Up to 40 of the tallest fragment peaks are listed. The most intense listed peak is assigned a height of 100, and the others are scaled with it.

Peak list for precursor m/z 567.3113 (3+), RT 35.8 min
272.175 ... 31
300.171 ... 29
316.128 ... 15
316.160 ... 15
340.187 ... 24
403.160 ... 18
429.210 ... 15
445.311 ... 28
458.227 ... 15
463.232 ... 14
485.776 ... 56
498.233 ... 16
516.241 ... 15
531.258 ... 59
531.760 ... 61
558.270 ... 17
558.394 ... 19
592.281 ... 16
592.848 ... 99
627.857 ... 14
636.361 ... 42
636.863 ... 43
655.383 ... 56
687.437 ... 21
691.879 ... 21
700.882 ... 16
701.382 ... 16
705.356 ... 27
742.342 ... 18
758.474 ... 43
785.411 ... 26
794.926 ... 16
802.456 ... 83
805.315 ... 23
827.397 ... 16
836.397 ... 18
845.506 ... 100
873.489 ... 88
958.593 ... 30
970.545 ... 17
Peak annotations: 445.311 = y4; 558.394 = y5 +L; 687.437 = y6 +E; 758.474 = y7 +A; 845.506 = y8 +S; 958.593 = y9 +L; 592.848 = y11(2+) +PE; 636.361 = y12(2+) +S; 700.882 = y13(2+) +E; 300.171 = b2 +IW; 429.210 = b3 +E; 516.241 = b4 +S; 742.342 = b6 +PE; 627.857 = y12-17(2+); 691.879 = y13-18(2+); 785.411 = y14-17(2+); 498.233 = b4-18; 272.175 = a2; 316.128 = internal-WE; 340.187 = internal-PEL; 403.160 = internal-WES; 636.863 = y12(2+) M+1; 701.382 = y13(2+) M+1
Putative IDs:
  IWESPELSAELGLKK - 70%
  IWESPELSAEIGLKK - 30%
Neutral mass: 1698.912 Da
Likely interfering peptide: YPAFGNLVPR [z=2] - 655.383 = y6; 802.456 = y7; 873.489 = y8; 970.545 = y9

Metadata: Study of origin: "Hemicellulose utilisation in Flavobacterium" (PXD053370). Origin (species): Flavobacterium sp. F52. Digestion protease: trypsin. Spectra from Orbitrap Fusion.